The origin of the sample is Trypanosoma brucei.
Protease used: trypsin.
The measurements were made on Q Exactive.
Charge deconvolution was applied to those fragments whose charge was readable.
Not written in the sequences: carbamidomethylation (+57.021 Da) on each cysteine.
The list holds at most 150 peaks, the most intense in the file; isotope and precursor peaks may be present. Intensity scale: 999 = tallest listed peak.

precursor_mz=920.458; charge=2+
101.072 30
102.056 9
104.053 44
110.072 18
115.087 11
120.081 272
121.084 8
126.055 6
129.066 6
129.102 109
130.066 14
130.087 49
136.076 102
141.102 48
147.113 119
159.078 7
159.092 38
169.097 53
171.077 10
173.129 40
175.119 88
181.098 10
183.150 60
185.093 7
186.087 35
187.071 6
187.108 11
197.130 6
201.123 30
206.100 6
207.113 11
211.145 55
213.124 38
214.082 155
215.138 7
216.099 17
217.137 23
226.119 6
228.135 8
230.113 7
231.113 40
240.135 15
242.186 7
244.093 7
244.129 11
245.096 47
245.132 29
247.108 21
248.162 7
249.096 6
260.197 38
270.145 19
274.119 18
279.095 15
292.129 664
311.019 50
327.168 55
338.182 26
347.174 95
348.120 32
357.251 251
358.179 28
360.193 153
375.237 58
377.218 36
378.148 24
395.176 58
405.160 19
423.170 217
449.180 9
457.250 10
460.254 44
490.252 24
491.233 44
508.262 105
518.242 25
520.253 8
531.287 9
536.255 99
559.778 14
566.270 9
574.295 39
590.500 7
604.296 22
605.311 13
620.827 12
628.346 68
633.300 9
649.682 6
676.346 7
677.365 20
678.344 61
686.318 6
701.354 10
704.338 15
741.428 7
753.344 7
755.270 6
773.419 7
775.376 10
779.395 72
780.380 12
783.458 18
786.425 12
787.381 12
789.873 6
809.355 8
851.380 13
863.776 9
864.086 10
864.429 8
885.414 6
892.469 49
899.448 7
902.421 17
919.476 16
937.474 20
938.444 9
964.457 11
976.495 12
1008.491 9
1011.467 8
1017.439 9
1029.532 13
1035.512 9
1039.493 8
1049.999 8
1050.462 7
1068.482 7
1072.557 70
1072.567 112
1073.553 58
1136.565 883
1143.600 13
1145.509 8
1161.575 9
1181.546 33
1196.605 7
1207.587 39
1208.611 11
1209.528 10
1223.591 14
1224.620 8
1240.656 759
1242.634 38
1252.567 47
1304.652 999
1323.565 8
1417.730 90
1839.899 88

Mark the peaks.
104.053 imm(M); 120.081 imm(F); 121.084 imm(F) iso1; 141.102 internal PA-CO; 169.097 internal PA; 173.129 internal VT-CO; 175.119 y1; 183.150 internal LP-CO; 197.130 internal LT-H2O; 201.123 internal VT; 211.145 internal LP; 215.138 internal LT; 217.137 internal ML-CO; 245.096 internal PM(+15.99); 245.132 internal ML; 274.119 b3-H2O; 292.129 b3; 358.179 internal PM(+15.99)L; 375.237 y3; 395.176 a4; 405.160 b4-H2O; 423.170 b4; 508.262 a5; 518.242 b5-H2O; 520.253 y9²⁺; 536.255 b5; 559.778 y10-H2O²⁺; 574.295 y5-NH3; 604.296 y11²⁺; 605.311 a6; 633.300 b6; 676.346 a7; 678.344 y6; 704.338 b7; 779.395 y7; 892.469 y8; 1039.493 y9; 1072.567 y10-CH4SO; 1136.565 y10; 1143.600 y11-CH4SO; 1207.587 y11; 1240.656 y12-CH4SO; 1304.652 y12; 1417.730 y13; 1839.899 precursor

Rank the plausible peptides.
SGFMLPAPM(+15.99)LTSTDVTR [probable, 90%]

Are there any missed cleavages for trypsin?
None were missed.

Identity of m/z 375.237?
You are looking at y3 at m/z 375.237, which corresponds to the last 3 residues (VTR), charge 1+.